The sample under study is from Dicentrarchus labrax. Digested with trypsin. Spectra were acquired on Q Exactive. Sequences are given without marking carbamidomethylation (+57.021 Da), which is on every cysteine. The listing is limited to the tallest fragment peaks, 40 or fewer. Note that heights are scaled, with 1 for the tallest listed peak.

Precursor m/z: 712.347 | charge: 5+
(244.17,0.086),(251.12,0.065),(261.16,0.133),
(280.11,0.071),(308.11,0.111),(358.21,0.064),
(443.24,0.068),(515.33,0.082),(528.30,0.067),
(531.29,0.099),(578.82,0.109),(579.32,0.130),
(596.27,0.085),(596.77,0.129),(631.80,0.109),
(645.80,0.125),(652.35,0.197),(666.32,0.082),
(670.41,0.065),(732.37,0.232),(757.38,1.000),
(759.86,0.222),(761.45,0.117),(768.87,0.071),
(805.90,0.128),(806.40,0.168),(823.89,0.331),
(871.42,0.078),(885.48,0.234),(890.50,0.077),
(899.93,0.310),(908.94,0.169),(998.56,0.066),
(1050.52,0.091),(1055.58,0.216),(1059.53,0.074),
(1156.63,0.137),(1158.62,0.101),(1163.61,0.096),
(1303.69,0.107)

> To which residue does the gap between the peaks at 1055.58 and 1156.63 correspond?
The gap comes to 101.05. The residue that fits is threonine (T), residue mass 101.05.

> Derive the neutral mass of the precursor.
In daltons, 3556.699, from (m/z − 1.00728) × 5.

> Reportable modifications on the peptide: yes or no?
No, nothing to report.

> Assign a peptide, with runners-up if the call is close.
#1 KEGSSHNWQHVIDQIGMFCFTGLKPEQVER, 99%

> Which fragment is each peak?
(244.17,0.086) unassigned,(251.12,0.065) unassigned,(261.16,0.133) unassigned,
(280.11,0.071) int. FC-CO,(308.11,0.111) int. FC,(358.21,0.064) unassigned,
(443.24,0.068) y7++,(515.33,0.082) unassigned,(528.30,0.067) y9++,
(531.29,0.099) y4,(578.82,0.109) y10++,(579.32,0.130) y10++ M+1,
(596.27,0.085) b10++,(596.77,0.129) unassigned,(631.80,0.109) unassigned,
(645.80,0.125) b11++,(652.35,0.197) y11++,(666.32,0.082) unassigned,
(670.41,0.065) unassigned,(732.37,0.232) y12++,(757.38,1.000) y6,
(759.86,0.222) b13++,(761.45,0.117) unassigned,(768.87,0.071) unassigned,
(805.90,0.128) y13++,(806.40,0.168) y13++ M+1,(823.89,0.331) b14++,
(871.42,0.078) y14++,(885.48,0.234) y7,(890.50,0.077) unassigned,
(899.93,0.310) y15++,(908.94,0.169) b16++,(998.56,0.066) y8,
(1050.52,0.091) unassigned,(1055.58,0.216) y9,(1059.53,0.074) unassigned,
(1156.63,0.137) y10,(1158.62,0.101) unassigned,(1163.61,0.096) unassigned,
(1303.69,0.107) y11

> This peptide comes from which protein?
Aspartate aminotransferase (LOC127351628, A0A8C4EX40), residues 382 to 411.

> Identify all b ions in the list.
b10, b11, b13, b14 and b16.

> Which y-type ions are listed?
y4, y6, y7, y8, y9, y10, y11, y12, y13, y14 and y15.

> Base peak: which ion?
At m/z 757.38 the ion is y6, which denotes the last 6 residues (PEQVER), charge 1+.